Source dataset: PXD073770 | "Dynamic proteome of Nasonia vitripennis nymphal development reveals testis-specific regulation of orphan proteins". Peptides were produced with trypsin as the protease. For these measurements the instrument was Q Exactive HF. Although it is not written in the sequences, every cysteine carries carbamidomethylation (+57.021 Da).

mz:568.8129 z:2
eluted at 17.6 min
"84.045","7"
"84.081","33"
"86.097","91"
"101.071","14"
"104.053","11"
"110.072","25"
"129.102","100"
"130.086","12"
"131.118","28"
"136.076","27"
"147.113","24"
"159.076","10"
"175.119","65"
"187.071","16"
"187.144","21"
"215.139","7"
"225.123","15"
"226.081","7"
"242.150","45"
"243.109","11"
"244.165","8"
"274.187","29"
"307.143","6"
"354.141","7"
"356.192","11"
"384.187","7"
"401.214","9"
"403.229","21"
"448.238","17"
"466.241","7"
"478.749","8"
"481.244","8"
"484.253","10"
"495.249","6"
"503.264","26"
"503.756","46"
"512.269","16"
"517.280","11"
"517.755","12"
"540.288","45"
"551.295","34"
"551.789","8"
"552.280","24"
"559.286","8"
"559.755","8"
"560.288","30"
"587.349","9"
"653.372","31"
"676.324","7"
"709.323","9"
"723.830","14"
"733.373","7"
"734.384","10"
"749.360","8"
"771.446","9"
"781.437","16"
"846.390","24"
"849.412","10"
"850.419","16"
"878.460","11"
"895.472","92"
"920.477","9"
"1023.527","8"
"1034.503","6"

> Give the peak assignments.
84.045 is E-H2O immonium, 86.097 is L/I immonium, 101.071 is Q immonium, 110.072 is H immonium, 175.119 is y1, 225.123 is b2-NH3, 242.150 is b2, 243.109 is internal QN, 274.187 is y2, 356.192 is b3, 403.229 is y3, 448.238 is y7^2, 466.241 is b4-H2O, 484.253 is b4, 503.264 is y8-H2O^2, 503.756 is y8-NH3^2, 512.269 is y8^2, 540.288 is y4, 653.372 is y5, 781.437 is y6, 895.472 is y7, 1023.527 is y8

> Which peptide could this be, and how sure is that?
IQNQLHEVR - 99%